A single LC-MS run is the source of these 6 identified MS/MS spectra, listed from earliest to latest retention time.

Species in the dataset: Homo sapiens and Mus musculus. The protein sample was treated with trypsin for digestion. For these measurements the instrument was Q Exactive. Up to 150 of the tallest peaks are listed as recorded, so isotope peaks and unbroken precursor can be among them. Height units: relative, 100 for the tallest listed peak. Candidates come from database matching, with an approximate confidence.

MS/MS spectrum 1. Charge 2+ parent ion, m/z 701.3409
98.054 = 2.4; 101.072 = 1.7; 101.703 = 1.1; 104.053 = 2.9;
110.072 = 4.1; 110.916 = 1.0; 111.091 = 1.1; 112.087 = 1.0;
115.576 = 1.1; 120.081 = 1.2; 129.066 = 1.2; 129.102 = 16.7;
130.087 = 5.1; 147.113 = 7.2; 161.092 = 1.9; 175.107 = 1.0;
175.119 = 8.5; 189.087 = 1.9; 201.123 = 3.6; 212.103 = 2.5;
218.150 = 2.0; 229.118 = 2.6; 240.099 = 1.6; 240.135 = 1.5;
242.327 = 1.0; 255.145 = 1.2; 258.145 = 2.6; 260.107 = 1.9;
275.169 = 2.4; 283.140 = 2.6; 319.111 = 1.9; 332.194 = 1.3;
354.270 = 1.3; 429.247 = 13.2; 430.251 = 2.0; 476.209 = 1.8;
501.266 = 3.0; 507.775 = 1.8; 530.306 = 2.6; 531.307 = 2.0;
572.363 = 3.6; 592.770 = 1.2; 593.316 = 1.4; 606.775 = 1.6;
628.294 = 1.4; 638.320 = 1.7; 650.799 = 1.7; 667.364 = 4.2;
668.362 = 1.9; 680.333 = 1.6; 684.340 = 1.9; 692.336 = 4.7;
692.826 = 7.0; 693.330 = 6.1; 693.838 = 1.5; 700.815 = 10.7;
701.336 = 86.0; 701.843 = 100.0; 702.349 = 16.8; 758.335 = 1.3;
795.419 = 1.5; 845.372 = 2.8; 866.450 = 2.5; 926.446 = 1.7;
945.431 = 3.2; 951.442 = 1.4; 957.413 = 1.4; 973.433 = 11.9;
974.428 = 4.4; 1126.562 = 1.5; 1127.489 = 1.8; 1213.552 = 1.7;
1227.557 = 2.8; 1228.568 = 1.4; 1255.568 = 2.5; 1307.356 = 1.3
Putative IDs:
1. GMMRPNASQPGGAK, probability 99%
PTMs: none | Calculated monoisotopic mass: 1400.6653 Da | Error: +1.4 ppm | Precursor neutral mass: 1400.667 Da
What each peak is: 101.072 Q immonium, 104.053 M immonium, 112.087 R-NH3 immonium, 129.066 internal GA, 129.102 y1-H2O, 130.087 y1-NH3, 147.113 y1, 201.123 y2-NH3, 212.103 internal PN, 218.150 y2, 258.145 y3-NH3, 275.169 y3, 283.140 internal PNA, 332.194 y4, 429.247 y5, 430.251 y5 isotope, 476.209 b4, 592.770 b12++, 628.294 b13++, 692.336 parent-H2O++, 692.826 parent-NH3++, 693.330 parent-NH3++ isotope, 693.838 parent-NH3++ 2nd isotope, 701.336 parent++, 701.843 parent++ isotope, 702.349 parent++ 2nd isotope, 758.335 b7, 845.372 b8, 973.433 b9, 974.428 b9 isotope, 1127.489 b11, 1255.568 b13

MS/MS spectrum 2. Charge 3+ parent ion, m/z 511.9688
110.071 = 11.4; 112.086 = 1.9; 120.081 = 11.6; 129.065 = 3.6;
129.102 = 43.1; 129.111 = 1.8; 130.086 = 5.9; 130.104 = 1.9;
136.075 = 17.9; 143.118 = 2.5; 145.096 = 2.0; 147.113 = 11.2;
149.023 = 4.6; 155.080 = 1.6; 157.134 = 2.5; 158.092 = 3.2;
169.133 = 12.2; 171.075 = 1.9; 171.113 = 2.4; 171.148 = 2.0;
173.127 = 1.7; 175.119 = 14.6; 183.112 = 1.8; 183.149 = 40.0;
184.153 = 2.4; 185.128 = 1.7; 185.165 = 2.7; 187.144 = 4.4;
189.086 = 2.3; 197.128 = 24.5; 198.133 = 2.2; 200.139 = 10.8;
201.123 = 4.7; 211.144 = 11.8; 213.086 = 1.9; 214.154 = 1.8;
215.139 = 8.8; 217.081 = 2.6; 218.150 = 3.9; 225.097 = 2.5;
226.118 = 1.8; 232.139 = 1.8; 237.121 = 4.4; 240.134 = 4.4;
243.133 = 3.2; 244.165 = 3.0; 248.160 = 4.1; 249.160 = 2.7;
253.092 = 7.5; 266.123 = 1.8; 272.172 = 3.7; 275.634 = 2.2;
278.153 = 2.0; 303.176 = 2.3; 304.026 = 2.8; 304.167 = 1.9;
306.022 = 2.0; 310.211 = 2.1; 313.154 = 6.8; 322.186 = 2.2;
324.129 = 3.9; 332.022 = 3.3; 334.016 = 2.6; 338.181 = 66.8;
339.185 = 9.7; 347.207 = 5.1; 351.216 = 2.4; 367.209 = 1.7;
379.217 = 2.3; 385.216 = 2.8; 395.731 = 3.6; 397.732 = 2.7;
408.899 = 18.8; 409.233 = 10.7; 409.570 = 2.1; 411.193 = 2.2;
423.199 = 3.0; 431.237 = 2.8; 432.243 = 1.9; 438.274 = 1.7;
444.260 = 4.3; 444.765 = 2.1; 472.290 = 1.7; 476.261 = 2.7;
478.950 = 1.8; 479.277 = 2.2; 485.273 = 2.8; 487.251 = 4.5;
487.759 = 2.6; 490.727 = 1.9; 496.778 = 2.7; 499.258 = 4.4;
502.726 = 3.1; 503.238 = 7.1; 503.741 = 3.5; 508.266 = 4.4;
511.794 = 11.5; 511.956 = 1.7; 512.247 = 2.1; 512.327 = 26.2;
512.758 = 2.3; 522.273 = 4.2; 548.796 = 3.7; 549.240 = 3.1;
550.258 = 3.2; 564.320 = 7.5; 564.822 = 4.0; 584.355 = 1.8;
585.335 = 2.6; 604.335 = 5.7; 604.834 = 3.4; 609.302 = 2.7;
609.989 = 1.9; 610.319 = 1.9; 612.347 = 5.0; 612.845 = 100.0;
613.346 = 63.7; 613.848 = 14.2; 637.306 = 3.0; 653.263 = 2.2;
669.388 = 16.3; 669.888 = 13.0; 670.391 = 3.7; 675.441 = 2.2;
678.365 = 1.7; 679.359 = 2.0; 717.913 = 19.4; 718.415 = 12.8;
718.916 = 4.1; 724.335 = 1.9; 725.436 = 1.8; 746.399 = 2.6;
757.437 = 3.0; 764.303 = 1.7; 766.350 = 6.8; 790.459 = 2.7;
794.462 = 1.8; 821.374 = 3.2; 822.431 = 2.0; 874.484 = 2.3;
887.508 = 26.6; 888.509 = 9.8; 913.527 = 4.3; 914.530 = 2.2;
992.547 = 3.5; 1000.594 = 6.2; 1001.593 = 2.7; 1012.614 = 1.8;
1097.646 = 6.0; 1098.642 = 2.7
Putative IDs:
1. VPIPPRPVKPDYR, probability 99%
PTMs: none | Calculated monoisotopic mass: 1532.8827 Da | Error: +1.2 ppm | Precursor neutral mass: 1532.885 Da
What each peak is: 112.086 R-NH3 immonium, 136.075 Y immonium, 158.092 y1-NH3, 169.133 a2, 175.119 y1, 197.128 b2, 198.133 b2 isotope, 275.634 y4++, 310.211 b3, 338.181 y2, 339.185 y2 isotope, 351.216 internal PPR, 408.899 y10+++, 409.233 y10+++ isotope, 409.570 y10+++ 2nd isotope, 550.258 y4, 564.320 y9++, 564.822 y9++ isotope, 604.335 y10-NH3++, 604.834 y10-NH3++ isotope, 612.845 y10++, 613.346 y10++ isotope, 613.848 y10++ 2nd isotope, 669.388 y11++, 669.888 y11++ isotope, 670.391 y11++ 2nd isotope, 717.913 y12++, 718.415 y12++ isotope, 718.916 y12++ 2nd isotope, 874.484 y7

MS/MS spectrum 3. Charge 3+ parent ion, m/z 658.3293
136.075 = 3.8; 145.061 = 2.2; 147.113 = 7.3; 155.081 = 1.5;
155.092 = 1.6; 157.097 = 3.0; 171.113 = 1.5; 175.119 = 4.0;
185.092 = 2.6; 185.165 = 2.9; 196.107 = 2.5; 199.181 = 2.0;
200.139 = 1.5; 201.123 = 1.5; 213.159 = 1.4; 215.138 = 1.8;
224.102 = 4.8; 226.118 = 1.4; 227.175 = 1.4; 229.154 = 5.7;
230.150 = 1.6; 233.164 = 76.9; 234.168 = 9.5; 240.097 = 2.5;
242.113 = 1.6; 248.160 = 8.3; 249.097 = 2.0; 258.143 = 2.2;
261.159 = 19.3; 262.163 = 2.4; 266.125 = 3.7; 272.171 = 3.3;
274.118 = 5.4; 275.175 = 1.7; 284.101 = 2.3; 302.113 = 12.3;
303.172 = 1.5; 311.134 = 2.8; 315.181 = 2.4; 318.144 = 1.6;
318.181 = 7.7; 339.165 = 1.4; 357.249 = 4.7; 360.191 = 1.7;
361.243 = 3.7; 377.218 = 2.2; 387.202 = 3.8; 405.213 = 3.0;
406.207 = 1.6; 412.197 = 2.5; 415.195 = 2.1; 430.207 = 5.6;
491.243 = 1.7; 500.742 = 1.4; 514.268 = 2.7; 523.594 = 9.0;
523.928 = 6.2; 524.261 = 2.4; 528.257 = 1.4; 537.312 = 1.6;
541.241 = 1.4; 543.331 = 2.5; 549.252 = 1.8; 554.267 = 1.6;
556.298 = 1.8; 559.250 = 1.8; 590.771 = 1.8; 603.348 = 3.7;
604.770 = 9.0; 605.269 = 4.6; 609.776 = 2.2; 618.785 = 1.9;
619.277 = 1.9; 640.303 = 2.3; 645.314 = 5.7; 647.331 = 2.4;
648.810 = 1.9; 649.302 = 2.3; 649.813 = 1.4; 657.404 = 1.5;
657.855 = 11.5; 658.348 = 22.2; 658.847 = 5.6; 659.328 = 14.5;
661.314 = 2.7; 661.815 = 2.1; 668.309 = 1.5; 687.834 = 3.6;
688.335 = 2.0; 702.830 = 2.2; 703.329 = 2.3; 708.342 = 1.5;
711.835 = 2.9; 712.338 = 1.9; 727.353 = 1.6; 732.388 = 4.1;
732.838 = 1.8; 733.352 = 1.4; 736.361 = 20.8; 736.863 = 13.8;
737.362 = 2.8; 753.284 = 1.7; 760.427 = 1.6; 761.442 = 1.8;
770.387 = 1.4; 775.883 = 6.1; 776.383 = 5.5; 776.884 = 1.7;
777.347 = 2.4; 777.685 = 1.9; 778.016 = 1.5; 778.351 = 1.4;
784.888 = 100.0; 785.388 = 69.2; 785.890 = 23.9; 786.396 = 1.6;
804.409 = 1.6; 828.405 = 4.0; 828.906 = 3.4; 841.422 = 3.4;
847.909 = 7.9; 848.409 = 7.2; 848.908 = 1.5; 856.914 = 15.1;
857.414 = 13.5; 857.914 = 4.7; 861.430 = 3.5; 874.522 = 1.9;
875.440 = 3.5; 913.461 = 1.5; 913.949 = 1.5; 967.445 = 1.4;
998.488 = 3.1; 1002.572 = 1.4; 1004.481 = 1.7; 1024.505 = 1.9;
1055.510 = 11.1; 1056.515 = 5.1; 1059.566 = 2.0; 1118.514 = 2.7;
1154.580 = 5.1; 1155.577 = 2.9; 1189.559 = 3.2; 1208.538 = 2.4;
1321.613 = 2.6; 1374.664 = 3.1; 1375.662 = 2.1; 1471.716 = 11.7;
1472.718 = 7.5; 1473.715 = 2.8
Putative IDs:
1. FIGSPPGYVGHEEGGQLTK, probability 99%
PTMs: none | Calculated monoisotopic mass: 1971.9690 Da | Error: -1.5 ppm | Precursor neutral mass: 1971.966 Da
What each peak is: 136.075 Y immonium, 145.061 internal GS, 147.113 y1, 155.081 internal PG, 157.097 internal VG, 171.113 internal IG, 185.092 internal SP, 215.138 internal LT, 224.102 internal GSP-H2O, 230.150 y2-H2O, 233.164 a2, 234.168 a2 isotope, 242.113 internal GSP, 248.160 y2, 258.143 internal IGS, 261.159 b2, 262.163 b2 isotope, 318.144 internal PGY, 318.181 b3, 339.165 internal GSPP, 361.243 y3, 377.218 a4, 387.202 b4-H2O, 405.213 b4, 415.195 internal PPGY, 514.268 internal PPGYV, 528.257 y10++, 603.348 y6, 687.834 y13++, 688.335 y13++ isotope, 727.353 y14-H2O++, 732.388 y7, 736.361 y14++, 736.863 y14++ isotope, 737.362 y14++ 2nd isotope, 775.883 y15-H2O++, 776.383 y15-H2O++ isotope, 776.884 y15-H2O++ 2nd isotope, 784.888 y15++, 785.388 y15++ isotope, 785.890 y15++ 2nd isotope, 786.396 y15++ 3rd isotope, 828.405 y16++, 828.906 y16++ isotope, 847.909 y17-H2O++, 848.409 y17-H2O++ isotope, 848.908 y17-H2O++ 2nd isotope, 856.914 y17++, 857.414 y17++ isotope, 857.914 y17++ 2nd isotope, 861.430 y8, 913.461 y18++, 998.488 y9, 1055.510 y10, 1056.515 y10 isotope, 1154.580 y11, 1155.577 y11 isotope, 1374.664 y13, 1375.662 y13 isotope, 1471.716 y14, 1472.718 y14 isotope, 1473.715 y14 2nd isotope

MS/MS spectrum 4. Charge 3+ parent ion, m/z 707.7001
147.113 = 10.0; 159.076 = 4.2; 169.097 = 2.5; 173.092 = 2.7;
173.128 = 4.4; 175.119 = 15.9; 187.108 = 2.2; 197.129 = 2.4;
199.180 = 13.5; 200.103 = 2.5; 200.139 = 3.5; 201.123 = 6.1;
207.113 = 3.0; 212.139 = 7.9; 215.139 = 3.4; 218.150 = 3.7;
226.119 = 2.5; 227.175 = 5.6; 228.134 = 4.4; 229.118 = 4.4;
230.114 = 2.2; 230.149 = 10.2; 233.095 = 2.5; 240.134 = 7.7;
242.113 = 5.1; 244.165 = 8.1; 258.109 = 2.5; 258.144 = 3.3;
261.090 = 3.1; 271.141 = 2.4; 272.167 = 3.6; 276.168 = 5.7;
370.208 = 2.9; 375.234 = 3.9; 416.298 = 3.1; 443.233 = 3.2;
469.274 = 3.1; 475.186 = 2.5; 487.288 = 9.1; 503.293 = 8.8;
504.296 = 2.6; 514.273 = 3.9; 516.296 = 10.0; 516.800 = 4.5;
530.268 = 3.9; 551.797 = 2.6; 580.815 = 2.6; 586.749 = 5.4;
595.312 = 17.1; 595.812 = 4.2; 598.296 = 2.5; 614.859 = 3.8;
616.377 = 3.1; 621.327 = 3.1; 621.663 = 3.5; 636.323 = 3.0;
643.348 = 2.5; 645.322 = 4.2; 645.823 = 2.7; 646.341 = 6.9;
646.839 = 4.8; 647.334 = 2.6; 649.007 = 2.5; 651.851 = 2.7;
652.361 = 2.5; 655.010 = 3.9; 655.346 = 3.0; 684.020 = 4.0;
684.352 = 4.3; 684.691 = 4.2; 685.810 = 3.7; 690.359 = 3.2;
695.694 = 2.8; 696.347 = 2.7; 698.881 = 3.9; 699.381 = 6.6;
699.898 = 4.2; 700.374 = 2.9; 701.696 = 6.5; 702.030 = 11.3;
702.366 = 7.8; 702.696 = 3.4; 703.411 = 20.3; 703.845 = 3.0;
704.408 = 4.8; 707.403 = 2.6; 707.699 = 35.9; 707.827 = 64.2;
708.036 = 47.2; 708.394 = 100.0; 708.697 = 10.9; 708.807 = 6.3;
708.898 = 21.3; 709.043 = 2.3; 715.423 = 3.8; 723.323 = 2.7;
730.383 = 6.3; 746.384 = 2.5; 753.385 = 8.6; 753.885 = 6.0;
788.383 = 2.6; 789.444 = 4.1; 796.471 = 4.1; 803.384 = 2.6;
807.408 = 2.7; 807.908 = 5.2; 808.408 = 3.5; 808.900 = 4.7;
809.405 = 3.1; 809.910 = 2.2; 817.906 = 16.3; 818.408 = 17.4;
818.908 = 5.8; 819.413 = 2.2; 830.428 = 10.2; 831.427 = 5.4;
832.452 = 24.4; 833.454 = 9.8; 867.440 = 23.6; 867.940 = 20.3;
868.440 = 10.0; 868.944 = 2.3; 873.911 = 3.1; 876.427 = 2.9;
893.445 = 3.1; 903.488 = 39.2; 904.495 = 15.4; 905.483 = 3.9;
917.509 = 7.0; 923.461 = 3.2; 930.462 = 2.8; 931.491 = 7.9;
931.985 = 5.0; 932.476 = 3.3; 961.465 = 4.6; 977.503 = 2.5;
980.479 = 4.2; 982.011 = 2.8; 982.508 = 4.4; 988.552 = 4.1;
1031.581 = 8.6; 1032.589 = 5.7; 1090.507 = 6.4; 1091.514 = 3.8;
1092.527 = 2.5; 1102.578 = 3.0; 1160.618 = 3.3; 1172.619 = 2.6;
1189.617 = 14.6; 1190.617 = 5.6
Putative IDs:
1. ASTKVEVDMEKAESLQVTR, probability 99%
PTMs: none | Calculated monoisotopic mass: 2120.0783 Da | Error: +0.1 ppm | Precursor neutral mass: 2120.078 Da
What each peak is: 159.076 b2, 173.128 internal SL-CO, 175.119 y1, 200.139 internal KA, 201.123 internal SL, 212.139 internal TK-H2O, 228.134 internal QV, 229.118 internal VE, 230.149 internal TK, 233.095 internal ME-CO, 240.134 internal EK-H2O, 242.113 b3-H2O, 258.144 internal EK, 261.090 internal ME, 276.168 y2, 370.208 b4-H2O, 375.234 y3, 469.274 b5-H2O, 475.186 internal EVDM, 487.288 b5, 503.293 y4, 504.296 y4 isotope, 516.296 y9++, 516.800 y9++ isotope, 580.815 y10++, 616.377 y5, 621.327 y16+++, 621.663 y16+++ isotope, 636.323 b12-H2O++, 645.322 b12++, 645.823 b12++ isotope, 646.341 y11++, 646.839 y11++ isotope, 655.010 y17+++, 655.346 y17+++ isotope, 684.020 y18+++, 684.352 y18+++ isotope, 684.691 y18+++ 2nd isotope, 701.696 parent-H2O+++, 702.030 parent-NH3+++, 702.366 parent-NH3+++ isotope, 702.696 parent-NH3+++ 2nd isotope, 703.411 y6, 703.845 y12++, 704.408 y6 isotope, 707.699 parent+++, 708.036 parent+++ isotope, 753.385 y13++, 753.885 y13++ isotope, 808.900 y14-H2O++, 809.405 y14-H2O++ isotope, 809.910 y14-H2O++ 2nd isotope, 817.906 y14++, 818.408 y14++ isotope, 818.908 y14++ 2nd isotope, 819.413 y14++ 3rd isotope, 830.428 b8, 831.427 b8 isotope, 832.452 y7, 833.454 y7 isotope, 867.440 y15++, 867.940 y15++ isotope, 868.440 y15++ 2nd isotope, 868.944 y15++ 3rd isotope, 903.488 y8, 904.495 y8 isotope, 923.461 b17++, 931.491 y16++, 931.985 y16++ isotope, 961.465 b9, 982.011 y17++, 982.508 y17++ isotope, 1031.581 y9, 1032.589 y9 isotope, 1090.507 b10, 1091.514 b10 isotope, 1160.618 y10

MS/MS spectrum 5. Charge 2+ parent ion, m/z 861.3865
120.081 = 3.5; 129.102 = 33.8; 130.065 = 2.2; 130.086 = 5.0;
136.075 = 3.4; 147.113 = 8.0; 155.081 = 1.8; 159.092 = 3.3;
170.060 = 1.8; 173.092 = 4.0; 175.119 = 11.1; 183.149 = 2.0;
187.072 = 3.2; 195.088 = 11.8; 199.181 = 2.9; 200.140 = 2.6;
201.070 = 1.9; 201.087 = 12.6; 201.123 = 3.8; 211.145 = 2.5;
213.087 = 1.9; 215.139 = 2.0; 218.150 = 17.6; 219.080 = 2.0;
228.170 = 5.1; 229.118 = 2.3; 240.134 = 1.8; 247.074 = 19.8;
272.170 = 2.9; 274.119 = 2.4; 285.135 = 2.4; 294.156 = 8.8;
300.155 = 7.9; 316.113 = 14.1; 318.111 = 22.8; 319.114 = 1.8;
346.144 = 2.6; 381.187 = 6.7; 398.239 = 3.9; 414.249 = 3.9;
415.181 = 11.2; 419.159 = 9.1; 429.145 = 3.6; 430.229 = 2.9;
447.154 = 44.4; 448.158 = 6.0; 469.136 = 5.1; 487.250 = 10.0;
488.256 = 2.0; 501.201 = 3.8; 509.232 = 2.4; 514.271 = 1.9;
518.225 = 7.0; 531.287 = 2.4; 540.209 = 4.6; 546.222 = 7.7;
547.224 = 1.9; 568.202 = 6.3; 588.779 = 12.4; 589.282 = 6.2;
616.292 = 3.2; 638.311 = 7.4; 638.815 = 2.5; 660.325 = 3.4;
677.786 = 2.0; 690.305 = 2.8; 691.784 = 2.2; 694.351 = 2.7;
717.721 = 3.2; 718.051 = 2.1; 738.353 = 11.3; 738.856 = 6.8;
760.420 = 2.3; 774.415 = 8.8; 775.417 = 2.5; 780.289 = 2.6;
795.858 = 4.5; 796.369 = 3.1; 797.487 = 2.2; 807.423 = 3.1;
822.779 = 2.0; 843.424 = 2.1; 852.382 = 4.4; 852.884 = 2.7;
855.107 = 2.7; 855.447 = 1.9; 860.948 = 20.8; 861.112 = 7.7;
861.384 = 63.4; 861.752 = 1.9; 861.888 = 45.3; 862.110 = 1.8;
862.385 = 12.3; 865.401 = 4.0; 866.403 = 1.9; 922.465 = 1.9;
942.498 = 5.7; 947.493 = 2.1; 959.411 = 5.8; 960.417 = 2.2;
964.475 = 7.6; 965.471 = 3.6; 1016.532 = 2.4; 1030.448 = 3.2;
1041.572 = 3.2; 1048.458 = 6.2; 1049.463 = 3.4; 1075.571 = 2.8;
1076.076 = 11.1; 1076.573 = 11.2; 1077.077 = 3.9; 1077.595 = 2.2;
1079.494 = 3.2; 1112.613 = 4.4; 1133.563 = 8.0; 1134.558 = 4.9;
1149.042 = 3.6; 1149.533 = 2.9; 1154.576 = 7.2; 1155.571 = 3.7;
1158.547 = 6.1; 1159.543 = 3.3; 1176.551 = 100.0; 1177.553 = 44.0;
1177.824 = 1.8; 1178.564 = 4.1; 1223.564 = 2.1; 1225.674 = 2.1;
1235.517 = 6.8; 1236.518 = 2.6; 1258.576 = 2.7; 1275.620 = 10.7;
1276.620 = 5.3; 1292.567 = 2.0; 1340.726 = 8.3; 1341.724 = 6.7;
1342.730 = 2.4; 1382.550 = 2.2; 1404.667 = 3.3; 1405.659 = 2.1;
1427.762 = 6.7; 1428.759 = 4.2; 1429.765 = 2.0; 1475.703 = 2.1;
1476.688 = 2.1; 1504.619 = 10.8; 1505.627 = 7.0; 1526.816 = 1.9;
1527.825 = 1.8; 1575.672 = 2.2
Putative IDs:
1. GEMETEAKGEPESEAK, probability 90%
PTMs: none | Calculated monoisotopic mass: 1720.7462 Da | Error: +7.1 ppm | Precursor neutral mass: 1720.758 Da
What each peak is: 129.102 y1-H2O, 130.086 y1-NH3, 147.113 y1, 187.072 b2, 200.140 y2-H2O, 201.123 y2-NH3, 218.150 y2, 318.111 b3, 319.114 b3 isotope, 415.181 y8-NH3++, 419.159 a4, 429.145 b4-H2O, 430.229 internal TEAK, 447.154 b4, 448.158 b4 isotope, 638.311 y12++, 638.815 y12++ isotope, 660.325 y6, 852.382 parent-H2O++, 852.884 parent-H2O++ isotope, 861.384 parent++, 861.888 parent++ isotope, 862.385 parent++ 2nd isotope, 1258.576 y12-NH3, 1275.620 y12, 1276.620 y12 isotope, 1404.667 y13, 1405.659 y13 isotope, 1504.619 b14, 1505.627 b14 isotope, 1575.672 b15

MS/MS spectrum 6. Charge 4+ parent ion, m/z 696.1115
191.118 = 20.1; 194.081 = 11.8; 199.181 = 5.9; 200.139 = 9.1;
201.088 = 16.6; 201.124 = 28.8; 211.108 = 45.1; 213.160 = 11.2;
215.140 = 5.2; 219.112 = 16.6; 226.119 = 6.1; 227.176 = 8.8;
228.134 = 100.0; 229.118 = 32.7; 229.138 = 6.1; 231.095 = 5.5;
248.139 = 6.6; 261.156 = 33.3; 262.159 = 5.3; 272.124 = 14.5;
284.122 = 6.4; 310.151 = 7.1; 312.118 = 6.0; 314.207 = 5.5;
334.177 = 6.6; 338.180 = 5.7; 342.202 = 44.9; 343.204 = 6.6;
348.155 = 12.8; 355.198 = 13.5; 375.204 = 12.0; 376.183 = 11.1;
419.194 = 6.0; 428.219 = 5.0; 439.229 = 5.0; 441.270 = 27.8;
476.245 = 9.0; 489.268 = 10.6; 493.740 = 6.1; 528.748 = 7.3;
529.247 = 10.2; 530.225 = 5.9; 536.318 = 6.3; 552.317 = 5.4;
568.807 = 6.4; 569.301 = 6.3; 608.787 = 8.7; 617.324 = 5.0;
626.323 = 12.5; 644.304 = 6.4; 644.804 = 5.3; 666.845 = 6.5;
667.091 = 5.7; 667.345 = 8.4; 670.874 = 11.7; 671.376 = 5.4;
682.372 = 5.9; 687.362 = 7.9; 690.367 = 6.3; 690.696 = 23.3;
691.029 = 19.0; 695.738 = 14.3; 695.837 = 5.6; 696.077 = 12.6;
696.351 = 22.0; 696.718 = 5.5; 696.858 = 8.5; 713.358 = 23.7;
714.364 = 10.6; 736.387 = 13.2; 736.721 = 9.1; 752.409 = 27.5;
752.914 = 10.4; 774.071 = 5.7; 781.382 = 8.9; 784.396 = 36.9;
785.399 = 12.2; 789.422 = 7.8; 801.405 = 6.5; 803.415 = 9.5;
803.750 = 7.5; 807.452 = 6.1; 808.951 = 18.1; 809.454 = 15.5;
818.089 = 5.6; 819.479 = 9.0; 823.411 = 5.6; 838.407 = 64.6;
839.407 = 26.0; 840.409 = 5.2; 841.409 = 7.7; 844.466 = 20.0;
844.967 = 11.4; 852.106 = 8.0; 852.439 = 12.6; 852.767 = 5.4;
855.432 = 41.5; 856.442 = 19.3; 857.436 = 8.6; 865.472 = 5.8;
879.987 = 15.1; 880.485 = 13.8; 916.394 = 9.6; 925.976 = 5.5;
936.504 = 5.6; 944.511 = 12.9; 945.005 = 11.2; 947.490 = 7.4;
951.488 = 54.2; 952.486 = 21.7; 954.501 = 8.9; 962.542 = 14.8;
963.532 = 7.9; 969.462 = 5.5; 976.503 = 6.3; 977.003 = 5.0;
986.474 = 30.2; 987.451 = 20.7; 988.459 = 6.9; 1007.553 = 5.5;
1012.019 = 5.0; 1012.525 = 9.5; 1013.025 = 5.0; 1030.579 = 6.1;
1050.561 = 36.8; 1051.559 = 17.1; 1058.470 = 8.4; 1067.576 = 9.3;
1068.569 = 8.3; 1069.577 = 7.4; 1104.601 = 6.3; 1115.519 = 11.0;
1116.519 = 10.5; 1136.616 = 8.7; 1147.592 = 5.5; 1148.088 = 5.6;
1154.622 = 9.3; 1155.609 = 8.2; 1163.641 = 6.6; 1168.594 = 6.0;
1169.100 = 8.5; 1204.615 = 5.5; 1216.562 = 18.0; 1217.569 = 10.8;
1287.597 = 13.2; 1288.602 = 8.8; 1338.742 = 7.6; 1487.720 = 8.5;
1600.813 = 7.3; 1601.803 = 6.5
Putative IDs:
1. VQFAEALATHILSLATEMAASHLDNK, probability 99%
PTMs: none | Calculated monoisotopic mass: 2780.4167 Da | Error: +0.1 ppm | Precursor neutral mass: 2780.417 Da
What each peak is: 200.139 a2, 211.108 b2-NH3, 228.134 b2, 229.138 b2 isotope, 261.156 y2, 262.159 y2 isotope, 272.124 internal AEA, 310.151 internal ATH, 314.207 internal ILS, 338.180 internal SHL, 348.155 internal FAE, 375.204 b3, 376.183 y3, 419.194 internal FAEA, 428.219 y8++, 489.268 y4, 493.740 y9++, 608.787 y11++, 626.323 y5, 644.304 y12++, 644.804 y12++ isotope, 682.372 b13-H2O++, 713.358 y6, 714.364 y6 isotope, 736.387 y21+++, 736.721 y21+++ isotope, 784.396 y7, 785.399 y7 isotope, 838.407 y8-NH3, 839.407 y8-NH3 isotope, 840.409 y8-NH3 2nd isotope, 852.106 y24+++, 852.439 y24+++ isotope, 852.767 y24+++ 2nd isotope, 855.432 y8, 856.442 y8 isotope, 925.976 y17++, 976.503 y18++, 977.003 y18++ isotope, 986.474 y9, 1012.019 y19++, 1012.525 y19++ isotope, 1013.025 y19++ 2nd isotope, 1115.519 y10, 1116.519 y10 isotope, 1168.594 y22++, 1169.100 y22++ isotope, 1216.562 y11, 1217.569 y11 isotope, 1287.597 y12, 1288.602 y12 isotope, 1487.720 y14, 1600.813 y15, 1601.803 y15 isotope